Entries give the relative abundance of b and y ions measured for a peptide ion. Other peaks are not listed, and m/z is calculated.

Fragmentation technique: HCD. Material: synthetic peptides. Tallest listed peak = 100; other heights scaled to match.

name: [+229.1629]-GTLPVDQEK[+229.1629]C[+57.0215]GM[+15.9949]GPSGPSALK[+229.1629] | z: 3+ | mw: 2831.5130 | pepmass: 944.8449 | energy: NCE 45
       MZ    RA [%] annotation
 388.2393       100       b2+
 501.3234        78       b3+
 376.2757        59       y1+
 812.4716        52       b6+
 287.1917        30       b1+
 489.3598        28       y2+
 744.4817        23       y5+
 801.5032        23       y6+
 560.3969        19       y3+
1042.6094        16       y9+
 985.5880        14       y8+
 697.4446        11       b5+
 940.5301        10       b7+
1069.5728        10       b8+
 713.9189         7      b9++
 888.5352         7       y7+
 598.3762         6       b4+
 647.4290         6       y4+
 822.4450         4     b11++
 793.9343         2     b10++

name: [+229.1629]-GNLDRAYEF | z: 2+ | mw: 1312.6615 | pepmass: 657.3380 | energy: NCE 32
       MZ    RA [%] annotation
 574.7985       100      b8++
 629.3456       100       b4+
 685.3304        83       y5+
 393.2270        44      b5++
 510.2772        28      b7++
 514.3187        22       b3+
 166.0863        17       y1+
 401.2346        17       b2+
 287.1917        11       b1+
 913.4414        11       y7+
1027.4844        11       y8+
 428.7455         6      b6++
 800.3574         6       y6+

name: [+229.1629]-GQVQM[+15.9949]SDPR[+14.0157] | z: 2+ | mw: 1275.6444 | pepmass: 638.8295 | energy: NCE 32
       MZ    RA [%] annotation
 286.1874       100       y2+
 991.4716        33       b7+
 287.1917        10       b1+
 189.1346         3       y1+
 415.2502         2       b2+
 514.3187         2       b3+
 642.3773         2       b4+
 990.4673         1       y8+

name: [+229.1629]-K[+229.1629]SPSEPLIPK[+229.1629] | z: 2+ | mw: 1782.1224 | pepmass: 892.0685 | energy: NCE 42
       MZ    RA [%] annotation
 473.3285       100       y2+
 587.4281        38       b1+
 542.8238        35      b6++
 376.2757        22       y1+
 987.5875        22       b5+
 674.4601        19       b2+
 494.2974        16      b5++
 599.3658        12      b7++
1197.7244        12       b7+
 586.4125         8       y3+
 858.5449         6       b4+
1084.6403         6       b6+
 796.5494         5       y5+
1310.8083         5       b8+
 655.9078         2      b8++
1196.7089         2       y9+
1109.6768         1       y8+

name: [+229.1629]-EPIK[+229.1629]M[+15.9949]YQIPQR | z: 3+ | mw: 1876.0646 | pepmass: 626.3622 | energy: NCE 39
       MZ    RA [%] annotation
 359.2128       100       b1+
 175.1190        56       y1+
 400.2303        42       y3+
 463.8074        33      b4++
 682.8860        14      b7++
 513.3143        11       y4+
 804.4363        11       y6+
 537.3251        10      b5++
 456.2656         8       b2+
 641.3729         8       y5+
 759.9368         6     y10++
 618.8568         5      b6++
 739.4281         3      b8++
 303.1775         2       y2+

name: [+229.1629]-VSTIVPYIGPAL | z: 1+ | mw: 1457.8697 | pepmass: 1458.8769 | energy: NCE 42
       MZ    RA [%] annotation
 517.3184       100       b3+
 416.2707        42       b2+
 630.4024        40       b4+
 329.2386        30       b1+
 729.4708        14       b5+
 300.1918         5       y3+
 357.2133         3       y4+
 203.1390         1       y2+

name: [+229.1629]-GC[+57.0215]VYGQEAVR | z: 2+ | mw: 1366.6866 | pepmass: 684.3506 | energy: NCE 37
       MZ    RA [%] annotation
 175.1190       100       y1+
 546.2907        62       b3+
 709.3541        61       b4+
 345.2245        47       y3+
1023.4767        43       b7+
 447.2223        39       b2+
 894.4341        37       b6+
1094.5138        35       b8+
 766.3755        30       b5+
 822.4105        30       y7+
 659.3471        21       y6+
 287.1917        20       b1+
1193.5823        18       b9+
 921.4789        16       y8+
1081.5095        12       y9+
 274.1874         8       y2+
 474.2671         6       y4+
 602.3256         4       y5+

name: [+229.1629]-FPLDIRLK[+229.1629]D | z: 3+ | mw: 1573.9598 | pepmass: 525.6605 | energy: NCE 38
       MZ    RA [%] annotation
 437.2896       100      y5++
 702.4024        32       b4+
 377.2386        13       b1+
 599.8715         5      y8++
 604.3867         5       y3+
 491.3027         3       y2+
 587.3754         2       b3+
 380.7476         1      y4++
 486.2974         1      b6++

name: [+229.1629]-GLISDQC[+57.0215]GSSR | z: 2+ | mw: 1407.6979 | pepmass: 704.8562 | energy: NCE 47
       MZ    RA [%] annotation
 400.2757       100       b2+
 287.1917        88       b1+
 175.1190        59       y1+
 715.4188        53       b5+
 694.2937        52       y6+
 513.3598        49       b3+
 600.3918        19       b4+
 406.2045        16       y4+
 262.1510        14       y2+
 566.2351         8       y5+
 843.4774         8       b6+
 896.3527         7       y8+
 349.1830         5       y3+
 809.3206         3       y7+
1009.4367         3       y9+
1122.5208         2      y10+

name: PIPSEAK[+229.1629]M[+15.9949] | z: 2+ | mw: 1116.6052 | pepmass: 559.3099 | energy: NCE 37
       MZ    RA [%] annotation
 454.2415       100      y6++
 907.4756        75       y6+
 810.4229        62       y5+
 594.3483        37       y3+
 723.3909        33       y4+
 523.3112        27       y2+
 211.1441        22       b2+
 166.0532        10       y1+
 405.7151         7      y5++
 362.1991         3      y4++
 510.7835         3      y7++

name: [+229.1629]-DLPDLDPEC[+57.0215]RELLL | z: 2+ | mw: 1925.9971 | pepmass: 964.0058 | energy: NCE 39
       MZ    RA [%] annotation
 345.1971       100       b1+
1029.5398       100       y8+
 898.4719        52       b6+
 458.2812        35       b2+
 670.3609        30       b4+
 803.4444        19       y6+
1257.6508         7      y10+
 783.4450         6       b5+
1469.7305         6      y12+
 785.3745         5     b11++
1124.5673         4       b8+
 643.4138         3       y5+
1582.8146         3      y13+
 555.3340         2       b3+
 720.8531         2     b10++
 841.9165         2     b12++
1144.5667         2       y9+

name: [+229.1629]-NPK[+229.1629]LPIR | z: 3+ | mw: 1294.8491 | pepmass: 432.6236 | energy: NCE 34
       MZ    RA [%] annotation
 456.3076       100      b4++
 175.1190        71       y1+
 399.7655        44      b3++
 476.8289        44      y6++
 561.3760        44      b6++
 344.2131        26       b1+
 385.2558         9       y3+
 504.8340         9      b5++
 498.3398         3       y4+

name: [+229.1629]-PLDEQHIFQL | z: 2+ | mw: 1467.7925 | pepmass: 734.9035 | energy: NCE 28
       MZ    RA [%] annotation
 475.2507       100      b6++
 531.7927        71      b7++
 669.3562        62      b9++
 605.3269        49      b8++
 812.4351        21       b5+
 407.2289        17       y3+
 949.4941        16       b6+
1062.5781        15       b7+
 260.1605         9       y2+
 555.3340         9       b3+
 684.3766         6       b4+
 657.3719         4       y5+
1209.6465         4       b8+
 520.3130         2       y4+
 785.4304         2       y6+
 914.4730         2       y7+
 440.3070         1       b2+

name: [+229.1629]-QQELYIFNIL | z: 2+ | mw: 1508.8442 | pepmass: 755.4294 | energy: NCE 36
       MZ    RA [%] annotation
 891.4774       100       b5+
 728.4140        64       b4+
1004.5614        47       b6+
 615.3300        26       b3+
1265.6727        13       b8+
1151.6299        11       b7+
 245.1860         5       y2+
 358.2288         5       b1+
 486.2874         5       b2+
1152.6299         4       y9+